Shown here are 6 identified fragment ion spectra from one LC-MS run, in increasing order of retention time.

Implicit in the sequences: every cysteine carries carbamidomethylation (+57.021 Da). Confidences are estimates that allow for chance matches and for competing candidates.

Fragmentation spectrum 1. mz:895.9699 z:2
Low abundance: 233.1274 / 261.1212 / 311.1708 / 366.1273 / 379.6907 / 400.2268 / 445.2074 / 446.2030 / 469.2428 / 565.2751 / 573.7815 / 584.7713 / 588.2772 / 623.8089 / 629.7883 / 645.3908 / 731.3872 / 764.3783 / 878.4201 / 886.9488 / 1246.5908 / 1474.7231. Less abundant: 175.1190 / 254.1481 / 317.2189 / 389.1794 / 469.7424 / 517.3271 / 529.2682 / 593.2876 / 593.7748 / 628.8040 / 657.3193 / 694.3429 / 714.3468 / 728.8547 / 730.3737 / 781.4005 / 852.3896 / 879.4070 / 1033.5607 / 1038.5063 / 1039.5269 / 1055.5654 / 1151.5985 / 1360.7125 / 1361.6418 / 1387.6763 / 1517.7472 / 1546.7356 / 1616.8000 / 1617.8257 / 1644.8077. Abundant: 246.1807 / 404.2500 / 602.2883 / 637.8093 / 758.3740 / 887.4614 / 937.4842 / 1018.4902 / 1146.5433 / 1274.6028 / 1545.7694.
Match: RGVSEQTPYQGALSAVK 0.99
Theoretical neutral mass: 1789.9323 Da; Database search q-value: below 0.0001; Protein match: PAN domain protein (SPO0133, Q5LWT4)
Interpreted peaks: [(602.2883, "b11^2+"), (758.3740, "b7"), (637.8093, "b12^2+"), (1274.6028, "b12"), (246.1807, "y2"), (1146.5433, "b10"), (404.2500, "y4"), (887.4614, "precursor-NH3^2+"), (1545.7694, "b15"), (1018.4902, "b9"), (317.2189, "y3"), (389.1794, "internal-PYQ"), (1644.8077, "b16"), (1387.6763, "b13"), (657.3193, "b6"), (728.8547, "b14-H2O^2+"), (1617.8257, "y16-NH3"), (529.2682, "b5"), (694.3429, "b13^2+"), (593.7748, "b11-NH3^2+"), (628.8040, "b12-H2O^2+"), (517.3271, "y5"), (1033.5607, "y10"), (1616.8000, "y16-H2O"), (593.2876, "b11-H2O^2+"), (565.2751, "b10-NH3^2+"), (886.9488, "precursor-H2O^2+"), (573.7815, "b10^2+"), (446.2030, "internal-PYQG"), (400.2268, "b4"), (1474.7231, "b14"), (645.3908, "y7"), (764.3783, "b15-H2O^2+"), (233.1274, "internal-PY-CO"), (261.1212, "internal-PY")]

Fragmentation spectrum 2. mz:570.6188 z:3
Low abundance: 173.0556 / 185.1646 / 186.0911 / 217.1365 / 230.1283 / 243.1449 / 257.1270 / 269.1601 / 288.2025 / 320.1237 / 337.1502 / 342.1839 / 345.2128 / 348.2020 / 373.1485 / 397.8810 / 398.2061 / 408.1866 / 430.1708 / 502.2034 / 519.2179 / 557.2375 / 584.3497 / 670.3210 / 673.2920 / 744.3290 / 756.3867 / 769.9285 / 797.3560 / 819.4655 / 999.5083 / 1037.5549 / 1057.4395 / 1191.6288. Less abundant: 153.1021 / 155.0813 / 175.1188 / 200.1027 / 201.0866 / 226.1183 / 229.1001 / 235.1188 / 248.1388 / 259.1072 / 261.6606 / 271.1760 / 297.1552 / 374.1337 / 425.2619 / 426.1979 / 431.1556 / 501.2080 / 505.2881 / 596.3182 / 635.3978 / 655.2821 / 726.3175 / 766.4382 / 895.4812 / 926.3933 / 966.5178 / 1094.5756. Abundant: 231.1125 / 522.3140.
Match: QFDGAPGAAEMLPHIR 0.99
Theoretical neutral mass: 1708.8355 Da; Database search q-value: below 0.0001; Protein match: FMN-dependent alpha-hydroxy acid dehydrogenase family protein (SPO1172, Q5LU86)
Interpreted peaks: [(522.3140, "y4"), (766.4382, "y6"), (635.3978, "y5"), (895.4812, "y7"), (226.1183, "internal-GAP"), (431.1556, "b4-NH3"), (259.1072, "b2-NH3"), (966.5178, "y8"), (596.3182, "y11^2+"), (426.1979, "internal-PGAAE"), (175.1188, "y1"), (155.0813, "internal-PG"), (501.2080, "b5-H2O"), (261.6606, "y4^2+"), (374.1337, "b3-NH3"), (1094.5756, "y10"), (235.1188, "internal-PH"), (297.1552, "internal-APGA"), (926.3933, "b10-H2O"), (248.1388, "a2"), (271.1760, "y2-NH3"), (505.2881, "y4-NH3"), (726.3175, "b8-H2O"), (655.2821, "b7-H2O"), (425.2619, "y3"), (201.0866, "internal-AE"), (557.2375, "internal-PGAAEM"), (1037.5549, "y9"), (288.2025, "y2"), (797.3560, "b9-H2O"), (1191.6288, "y11"), (173.0556, "internal-DG"), (342.1839, "internal-MLP"), (320.1237, "internal-FDG"), (1057.4395, "b11-H2O"), (430.1708, "b4-H2O"), (519.2179, "b5"), (673.2920, "b7"), (744.3290, "b8"), (348.2020, "internal-LPH"), (373.1485, "b3-H2O")]
Another precursor seems to contribute: AAGVPMIVAINKIDKPEANPTK (4+, m/z 570.07): b3 200.1027, y3 345.2128, y7 756.3867, y9 999.5083

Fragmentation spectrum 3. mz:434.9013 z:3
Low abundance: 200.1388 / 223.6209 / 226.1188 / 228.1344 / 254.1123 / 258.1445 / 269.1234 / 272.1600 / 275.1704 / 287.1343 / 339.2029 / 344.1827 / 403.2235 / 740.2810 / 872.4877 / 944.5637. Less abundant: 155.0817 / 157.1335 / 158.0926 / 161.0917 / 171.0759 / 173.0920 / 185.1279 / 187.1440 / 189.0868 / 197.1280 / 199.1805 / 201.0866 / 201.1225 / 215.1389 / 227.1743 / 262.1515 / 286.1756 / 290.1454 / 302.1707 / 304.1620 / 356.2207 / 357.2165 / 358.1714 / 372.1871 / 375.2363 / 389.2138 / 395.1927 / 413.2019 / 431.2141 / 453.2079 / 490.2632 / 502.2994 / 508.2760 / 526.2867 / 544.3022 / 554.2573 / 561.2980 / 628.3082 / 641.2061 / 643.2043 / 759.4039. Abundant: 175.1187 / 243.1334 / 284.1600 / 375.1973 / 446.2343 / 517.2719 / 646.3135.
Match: STLELIEAAAER 0.99
Theoretical neutral mass: 1301.6827 Da; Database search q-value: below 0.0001; Protein match: Pyridoxal-phosphate dependent enzyme (SPOA0435, Q5LKE6)
Interpreted peaks: [(175.1187, "y1"), (517.2719, "y5"), (446.2343, "y4"), (646.3135, "y6"), (375.1973, "y3"), (243.1334, "internal-LE"), (284.1600, "b3-H2O"), (215.1389, "internal-TL"), (431.2141, "b4"), (187.1440, "internal-TL-CO"), (304.1620, "y2"), (158.0926, "y1-NH3"), (413.2019, "b4-H2O"), (628.3082, "y6-H2O"), (173.0920, "internal-EA-CO"), (199.1805, "internal-LI-CO"), (544.3022, "b5"), (189.0868, "b2"), (526.2867, "b5-H2O"), (227.1743, "internal-LI"), (759.4039, "y7"), (161.0917, "a2"), (302.1707, "b3"), (201.0866, "internal-EA"), (171.0759, "b2-H2O"), (197.1280, "internal-TL-H2O"), (358.1714, "y3-NH3"), (223.6209, "y4^2+"), (344.1827, "internal-TLE"), (287.1343, "y2-NH3"), (872.4877, "y8")]

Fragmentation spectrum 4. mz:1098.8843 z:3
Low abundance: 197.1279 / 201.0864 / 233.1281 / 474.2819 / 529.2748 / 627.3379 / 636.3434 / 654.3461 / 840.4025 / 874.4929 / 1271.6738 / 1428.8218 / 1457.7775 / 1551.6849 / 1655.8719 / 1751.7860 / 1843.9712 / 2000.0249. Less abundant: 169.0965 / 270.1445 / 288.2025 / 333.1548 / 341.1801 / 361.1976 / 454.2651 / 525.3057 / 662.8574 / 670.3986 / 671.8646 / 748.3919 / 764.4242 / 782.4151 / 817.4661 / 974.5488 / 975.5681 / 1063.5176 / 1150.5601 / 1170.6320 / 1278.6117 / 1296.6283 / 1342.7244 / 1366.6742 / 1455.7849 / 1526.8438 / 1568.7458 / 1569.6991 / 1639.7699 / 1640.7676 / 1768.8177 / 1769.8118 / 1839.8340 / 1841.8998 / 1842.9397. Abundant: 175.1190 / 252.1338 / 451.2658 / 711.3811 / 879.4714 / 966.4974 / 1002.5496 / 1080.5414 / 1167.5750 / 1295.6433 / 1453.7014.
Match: GFRLPVFGQPATALAEADSAQSNSPAPYYLR 0.99
Theoretical neutral mass: 3293.6469 Da; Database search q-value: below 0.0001; Protein match: Homoserine dehydrogenase (hom, Q5LSN3)
Interpreted peaks: [(879.4714, "y7"), (711.3811, "y5"), (1002.5496, "b9"), (1167.5750, "y10"), (966.4974, "y8"), (1295.6433, "y11"), (1080.5414, "y9"), (252.1338, "internal-PAT-H2O"), (451.2658, "y3"), (175.1190, "y1"), (1453.7014, "y13"), (1568.7458, "y14"), (670.3986, "b6"), (1455.7849, "b14"), (1366.6742, "y12"), (288.2025, "y2"), (1769.8118, "y16 isotope"), (1342.7244, "b13"), (974.5488, "a9"), (1170.6320, "b11"), (1150.5601, "y10-NH3"), (1640.7676, "y15 isotope"), (662.8574, "b13-H2O^2+"), (454.2651, "internal-PATAL"), (341.1801, "internal-PATA"), (169.0965, "internal-PA"), (1768.8177, "y16"), (817.4661, "b7"), (671.8646, "b13^2+"), (1639.7699, "y15"), (270.1445, "internal-PAT"), (1526.8438, "b15"), (782.4151, "y6"), (361.1976, "b3"), (1278.6117, "y11-NH3"), (1839.8340, "y17"), (525.3057, "internal-PATALA"), (1063.5176, "y9-NH3"), (333.1548, "internal-FGQ"), (474.2819, "b4"), (627.3379, "b12-H2O^2+"), (201.0864, "internal-AE"), (636.3434, "b12^2+"), (1751.7860, "y16-NH3"), (1655.8719, "b16"), (874.4929, "b8"), (1551.6849, "y14-NH3"), (2000.0249, "b20"), (529.2748, "internal-PVFGQ"), (197.1279, "internal-PV"), (1271.6738, "b12")]

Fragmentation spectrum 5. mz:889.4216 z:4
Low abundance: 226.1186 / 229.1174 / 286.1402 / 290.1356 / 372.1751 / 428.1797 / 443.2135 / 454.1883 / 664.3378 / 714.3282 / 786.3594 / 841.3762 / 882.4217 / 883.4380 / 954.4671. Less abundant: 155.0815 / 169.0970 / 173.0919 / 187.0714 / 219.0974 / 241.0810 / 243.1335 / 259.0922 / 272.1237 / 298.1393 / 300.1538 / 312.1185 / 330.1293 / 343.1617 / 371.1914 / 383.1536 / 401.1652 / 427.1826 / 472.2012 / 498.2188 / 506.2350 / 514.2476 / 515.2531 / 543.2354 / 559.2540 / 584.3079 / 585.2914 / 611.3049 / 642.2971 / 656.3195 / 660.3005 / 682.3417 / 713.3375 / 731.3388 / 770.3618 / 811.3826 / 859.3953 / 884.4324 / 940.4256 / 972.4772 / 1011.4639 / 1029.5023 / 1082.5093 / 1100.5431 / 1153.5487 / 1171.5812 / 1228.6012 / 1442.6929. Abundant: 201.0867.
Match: AALDGMTAQLGAAGVDLGELEEAPAEEALAEEAAAEA 0.90
Theoretical neutral mass: 3553.6618 Da; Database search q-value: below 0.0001; Protein match: Small ribosomal subunit protein uS2 (rpsB, Q5LRZ4)
Interpreted peaks: [(201.0867, "y2-H2O"), (427.1826, "internal-EEAP"), (330.1293, "internal-EEA"), (498.2188, "internal-PAEEA"), (272.1237, "y3-H2O"), (298.1393, "internal-EAP"), (859.3953, "b9"), (259.0922, "internal-EE"), (343.1617, "y4-H2O"), (1100.5431, "b12"), (219.0974, "y2"), (611.3049, "internal-PAEEAL"), (300.1538, "internal-ALD"), (173.0919, "internal-TA"), (1029.5023, "b11"), (312.1185, "internal-EEA-H2O"), (972.4772, "b10"), (401.1652, "internal-AEEA"), (243.1335, "internal-EL"), (1228.6012, "b14"), (241.0810, "internal-EE-H2O"), (559.2540, "b6"), (731.3388, "b8"), (1442.6929, "b16"), (543.2354, "y6-H2O"), (1171.5812, "b13"), (713.3375, "b8-H2O"), (660.3005, "b7"), (642.2971, "b7-H2O"), (371.1914, "b4"), (169.0970, "internal-AP"), (187.0714, "internal-GE"), (155.0815, "internal-TA-H2O"), (229.1174, "internal-LD"), (286.1402, "internal-LDG"), (443.2135, "internal-LEEA"), (841.3762, "b9-H2O"), (372.1751, "internal-ELE"), (954.4671, "b10-H2O"), (290.1356, "y3")]

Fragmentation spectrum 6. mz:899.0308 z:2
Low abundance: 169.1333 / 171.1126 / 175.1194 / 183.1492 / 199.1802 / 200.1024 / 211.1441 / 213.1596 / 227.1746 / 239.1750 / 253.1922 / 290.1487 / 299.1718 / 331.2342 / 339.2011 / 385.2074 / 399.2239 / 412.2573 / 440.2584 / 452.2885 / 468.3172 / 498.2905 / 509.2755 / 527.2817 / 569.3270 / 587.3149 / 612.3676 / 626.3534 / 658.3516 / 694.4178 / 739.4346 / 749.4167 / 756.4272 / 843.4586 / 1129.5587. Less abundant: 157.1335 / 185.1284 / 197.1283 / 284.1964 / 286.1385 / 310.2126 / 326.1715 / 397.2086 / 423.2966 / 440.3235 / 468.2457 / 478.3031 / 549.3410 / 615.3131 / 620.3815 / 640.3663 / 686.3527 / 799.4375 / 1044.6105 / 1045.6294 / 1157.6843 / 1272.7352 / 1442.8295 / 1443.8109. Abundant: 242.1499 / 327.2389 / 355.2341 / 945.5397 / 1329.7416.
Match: LAGLIGDLVPVEAAFALK 0.99
Theoretical neutral mass: 1796.0448 Da; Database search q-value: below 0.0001; Protein match: NADH-quinone oxidoreductase (nuoG, Q5LPS5)
Interpreted peaks: [(242.1499, "b3"), (945.5397, "y9"), (327.2389, "a4"), (1329.7416, "y13"), (355.2341, "b4"), (185.1284, "b2"), (1044.6105, "y10"), (1442.8295, "y14"), (397.2086, "internal-PVEA"), (468.2457, "internal-PVEAA"), (326.1715, "internal-PVE"), (440.3235, "a5"), (615.3131, "internal-PVEAAF"), (640.3663, "b7"), (478.3031, "y4"), (197.1283, "internal-VP"), (620.3815, "y6"), (286.1385, "internal-IGD"), (310.2126, "internal-LVP"), (284.1964, "internal-GLI"), (1157.6843, "y11"), (549.3410, "y5"), (157.1335, "a2"), (385.2074, "internal-GDLV"), (331.2342, "y3"), (169.1333, "internal-VP-CO"), (199.1802, "internal-LI-CO"), (468.3172, "b5"), (171.1126, "internal-GL"), (399.2239, "internal-LIGD"), (290.1487, "internal-AAF"), (749.4167, "y7"), (227.1746, "internal-LI"), (612.3676, "a7"), (213.1596, "internal-LV")]

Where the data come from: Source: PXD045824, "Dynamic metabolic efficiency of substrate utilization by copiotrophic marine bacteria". The study covers Alteromonas macleodii and Ruegeria pomeroyi DSS-3. Conditions of this sample: strain: DSS-3; material: cells; medium: acetate. Enzyme used for proteolysis: trypsin. Data acquired on Orbitrap Fusion.